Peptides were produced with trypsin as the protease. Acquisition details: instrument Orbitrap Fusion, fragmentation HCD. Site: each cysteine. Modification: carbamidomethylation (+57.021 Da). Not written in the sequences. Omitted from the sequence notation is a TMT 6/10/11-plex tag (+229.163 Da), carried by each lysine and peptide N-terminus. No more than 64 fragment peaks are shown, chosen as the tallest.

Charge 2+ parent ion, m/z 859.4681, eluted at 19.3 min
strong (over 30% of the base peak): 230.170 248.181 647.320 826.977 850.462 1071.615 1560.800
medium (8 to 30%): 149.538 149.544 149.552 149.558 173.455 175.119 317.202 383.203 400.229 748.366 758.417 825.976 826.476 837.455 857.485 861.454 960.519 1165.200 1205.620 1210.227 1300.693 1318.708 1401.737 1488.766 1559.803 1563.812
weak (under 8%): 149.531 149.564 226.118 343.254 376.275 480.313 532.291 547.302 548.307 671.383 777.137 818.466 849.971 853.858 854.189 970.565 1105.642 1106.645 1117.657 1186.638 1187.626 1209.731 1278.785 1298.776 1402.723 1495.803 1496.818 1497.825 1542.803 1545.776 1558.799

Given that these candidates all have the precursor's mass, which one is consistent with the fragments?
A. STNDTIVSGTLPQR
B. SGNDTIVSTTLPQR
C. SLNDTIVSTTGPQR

Answer: A, STNDTIVSGTLPQR. Matches (b and y ions) = 18 for A, 6 for B and 5 for C.

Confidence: 0.99
Annotated peaks:
ion	m/z
y1	175.12
intact tag	230.17
b1	317.20
y3-NH3	383.20
y3	400.23
b3	532.29
b4	647.32
y6	671.38
b5	748.37
y7	758.42
parent-H2O 2+	850.46
y8	857.49
b6	861.45
b7	960.52
y9	970.57
y10	1071.62
y11	1186.64
b10	1205.62
y12	1300.69
b11	1318.71
y13	1401.74